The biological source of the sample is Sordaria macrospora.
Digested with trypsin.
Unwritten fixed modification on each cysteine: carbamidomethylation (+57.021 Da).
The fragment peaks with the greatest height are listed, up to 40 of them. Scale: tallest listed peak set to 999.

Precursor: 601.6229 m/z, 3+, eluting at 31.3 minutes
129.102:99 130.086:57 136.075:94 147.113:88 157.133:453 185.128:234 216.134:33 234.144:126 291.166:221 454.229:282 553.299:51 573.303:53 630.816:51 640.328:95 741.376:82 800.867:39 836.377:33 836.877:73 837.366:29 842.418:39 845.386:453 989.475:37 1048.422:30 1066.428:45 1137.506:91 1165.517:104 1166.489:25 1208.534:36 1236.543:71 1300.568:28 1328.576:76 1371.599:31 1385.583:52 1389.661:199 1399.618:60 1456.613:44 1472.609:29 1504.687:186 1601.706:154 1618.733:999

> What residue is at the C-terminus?
Lysine (K).

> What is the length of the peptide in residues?
16 amino acid residues.

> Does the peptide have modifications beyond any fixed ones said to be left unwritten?
None.

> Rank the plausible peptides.
LANDEDRFTTSVYGSK
Conf.: secure, 99%

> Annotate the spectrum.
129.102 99 y1-H2O
130.086 57 y1-NH3
136.075 94 immonium Y
147.113 88 y1
157.133 453 a2
185.128 234 b2
216.134 33 y2-H2O
234.144 126 y2
291.166 221 y3
454.229 282 y4
553.299 51 y5
573.303 53 y10++
630.816 51 y11++
640.328 95 y6
741.376 82 y7
800.867 39 y14-H2O++
836.377 33 y15-H2O++
836.877 73 y15-NH3++
837.366 29 ?
842.418 39 y8
845.386 453 y15++
989.475 37 ?
1048.422 30 ?
1066.428 45 ?
1137.506 91 ?
1165.517 104 ?
1166.489 25 ?
1208.534 36 ?
1236.543 71 ?
1300.568 28 ?
1328.576 76 ?
1371.599 31 ?
1385.583 52 ?
1389.661 199 y12
1399.618 60 ?
1456.613 44 ?
1472.609 29 ?
1504.687 186 y13
1601.706 154 y14-NH3
1618.733 999 y14

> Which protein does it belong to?
Glutamate decarboxylase (SMACR_12755, A0A8S8ZNC3), residues 32 to 47.

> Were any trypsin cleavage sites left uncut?
Count: 1. Location: after R7.